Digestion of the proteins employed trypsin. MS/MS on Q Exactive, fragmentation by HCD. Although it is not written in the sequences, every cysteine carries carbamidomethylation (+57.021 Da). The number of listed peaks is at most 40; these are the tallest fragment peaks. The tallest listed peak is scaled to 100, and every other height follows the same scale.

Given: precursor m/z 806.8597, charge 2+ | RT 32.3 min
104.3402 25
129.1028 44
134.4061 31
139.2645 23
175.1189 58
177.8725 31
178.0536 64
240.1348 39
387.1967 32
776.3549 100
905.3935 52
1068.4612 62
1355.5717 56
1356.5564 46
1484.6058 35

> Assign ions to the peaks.
175.1189 is y(1)+; 387.1967 is y(3)+; 776.3549 is y(6)+; 905.3935 is y(7)+; 1068.4612 is y(8)+; 1355.5717 is y(11)+; 1484.6058 is y(12)+; 240.1348 is b(2)-H2O+

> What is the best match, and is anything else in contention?
* KEASEYEPYEPDR | confident, 99%

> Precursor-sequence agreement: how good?
A theoretical m/z of 806.8599 puts the error at -0.3 ppm.